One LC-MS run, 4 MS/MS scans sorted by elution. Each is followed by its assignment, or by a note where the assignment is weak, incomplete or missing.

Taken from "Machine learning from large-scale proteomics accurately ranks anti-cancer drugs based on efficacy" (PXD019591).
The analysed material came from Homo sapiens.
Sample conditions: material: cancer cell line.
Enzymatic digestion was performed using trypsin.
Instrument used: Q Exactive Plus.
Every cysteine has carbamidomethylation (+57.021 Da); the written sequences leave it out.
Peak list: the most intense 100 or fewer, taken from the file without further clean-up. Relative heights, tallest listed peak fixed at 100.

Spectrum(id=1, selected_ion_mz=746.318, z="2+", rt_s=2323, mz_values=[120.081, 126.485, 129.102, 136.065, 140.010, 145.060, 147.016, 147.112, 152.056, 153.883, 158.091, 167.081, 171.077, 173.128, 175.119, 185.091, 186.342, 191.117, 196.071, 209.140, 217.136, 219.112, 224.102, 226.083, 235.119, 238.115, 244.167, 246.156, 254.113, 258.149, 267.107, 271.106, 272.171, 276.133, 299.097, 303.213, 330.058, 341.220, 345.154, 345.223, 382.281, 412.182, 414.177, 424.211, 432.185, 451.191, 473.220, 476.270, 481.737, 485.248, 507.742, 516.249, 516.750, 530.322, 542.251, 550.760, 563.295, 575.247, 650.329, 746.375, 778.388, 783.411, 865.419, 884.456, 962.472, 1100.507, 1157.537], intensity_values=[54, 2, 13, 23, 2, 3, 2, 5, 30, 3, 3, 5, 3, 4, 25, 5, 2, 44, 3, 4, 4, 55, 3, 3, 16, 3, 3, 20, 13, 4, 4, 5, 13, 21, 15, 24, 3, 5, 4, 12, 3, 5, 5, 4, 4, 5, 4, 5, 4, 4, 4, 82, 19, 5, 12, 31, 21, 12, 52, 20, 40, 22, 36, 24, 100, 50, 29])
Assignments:
962.47  y9
516.25  y10-H3PO4^2+
219.11  b2
120.08  imm F
650.33  y6
191.12  a2
778.39  y7
865.42  y8
175.12  y1
563.30  y5
276.13  b3
246.16  y2
516.75  y10-H3PO4^2+ 13C
345.22  y3
185.09  internal PS
167.08  internal PS-H2O
481.74  y9^2+
345.15  b4-H2O
424.21  y8-H2O^2+
432.19  b5-H3PO4
145.06  internal GS
158.09  y1-NH3
Putative peptide: FAGSS[Phospho]PSQSSMVAR (0.90) / FAGS[Phospho]SPSQSSMVAR (0.10)
The doubt is over which residue is modified.

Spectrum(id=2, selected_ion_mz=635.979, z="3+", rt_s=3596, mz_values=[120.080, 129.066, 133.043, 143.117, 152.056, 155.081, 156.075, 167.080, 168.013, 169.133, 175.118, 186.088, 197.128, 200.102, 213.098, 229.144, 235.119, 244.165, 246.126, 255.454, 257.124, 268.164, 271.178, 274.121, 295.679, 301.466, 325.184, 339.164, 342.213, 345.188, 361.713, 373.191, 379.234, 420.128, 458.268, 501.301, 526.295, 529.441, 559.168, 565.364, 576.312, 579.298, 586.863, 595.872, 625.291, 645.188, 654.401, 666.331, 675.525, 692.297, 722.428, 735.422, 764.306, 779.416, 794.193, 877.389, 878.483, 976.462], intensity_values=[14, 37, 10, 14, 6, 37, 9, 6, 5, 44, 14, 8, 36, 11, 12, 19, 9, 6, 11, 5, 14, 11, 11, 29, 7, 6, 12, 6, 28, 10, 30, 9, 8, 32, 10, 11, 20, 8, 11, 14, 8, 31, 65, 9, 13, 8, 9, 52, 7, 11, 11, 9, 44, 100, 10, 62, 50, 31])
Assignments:
779.42  y7-H3PO4
877.39  y7
666.33  y6-H3PO4
878.48  y8-H3PO4
764.31  y6
129.07  b2
420.13  y3
976.46  y8
579.30  y5-H3PO4
274.12  internal LC
257.12  b4
625.29  y10^2+
246.13  internal LC-CO
200.10  b3
458.27  internal LSTR
133.04  imm C(cam)
345.19  internal STR
373.19  internal CLV
235.12  internal PH
186.09  internal GAG
Putative peptide: AGAGLSSLCLVLSTRPHS[Phospho] (0.98)

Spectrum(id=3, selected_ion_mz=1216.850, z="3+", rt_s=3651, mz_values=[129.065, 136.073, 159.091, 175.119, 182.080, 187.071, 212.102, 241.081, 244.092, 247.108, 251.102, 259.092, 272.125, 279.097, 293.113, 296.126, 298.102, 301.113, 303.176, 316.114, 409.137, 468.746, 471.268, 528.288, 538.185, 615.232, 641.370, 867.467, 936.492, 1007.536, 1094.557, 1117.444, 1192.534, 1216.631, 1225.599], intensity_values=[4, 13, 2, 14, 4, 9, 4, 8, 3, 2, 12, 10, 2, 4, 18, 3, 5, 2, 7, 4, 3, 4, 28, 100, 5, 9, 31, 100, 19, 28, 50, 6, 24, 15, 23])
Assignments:
528.29  y5
867.47  y8
1094.56  y11-H3PO4
641.37  y6
1007.54  y10-H3PO4
471.27  y4
1192.53  y11
1225.60  y12-H3PO4
936.49  y9-H3PO4
175.12  y1
136.07  imm Y
251.10  internal YS
187.07  internal GE
615.23  b6
303.18  y2
1117.44  b10
212.10  internal NP
129.07  b2
468.75  y9-H3PO4^2+
244.09  internal QD
301.11  internal GEN
159.09  imm W
Putative peptide: GAEQDNPNQYSWGENYAGSSGLMSAS[Phospho]PELGPAQR (0.90)

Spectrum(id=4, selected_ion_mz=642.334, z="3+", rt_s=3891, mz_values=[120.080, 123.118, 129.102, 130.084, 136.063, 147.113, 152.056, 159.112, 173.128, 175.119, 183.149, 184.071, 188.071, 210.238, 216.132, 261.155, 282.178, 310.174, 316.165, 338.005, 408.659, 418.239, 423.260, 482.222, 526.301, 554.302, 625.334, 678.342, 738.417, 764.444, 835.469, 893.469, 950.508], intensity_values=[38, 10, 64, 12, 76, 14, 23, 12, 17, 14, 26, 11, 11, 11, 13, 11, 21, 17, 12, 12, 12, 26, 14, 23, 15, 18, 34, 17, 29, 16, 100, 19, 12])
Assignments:
835.47  y7
129.10  y1-H2O
625.33  y5
738.42  y6
418.24  y7^2+
282.18  internal PLA
554.30  y4
310.17  y2
526.30  internal PLAML
147.11  y1
423.26  y3
316.17  internal LAM
130.08  y1-NH3
159.11  a2
Putative peptide: VSKPVS[Phospho]PSLDPLAMLYK (0.70) / VSKPVSPS[Phospho]LDPLAMLYK (0.15) / VS[Phospho]KPVSPSLDPLAMLYK (0.10)
The doubt is over which residue is modified.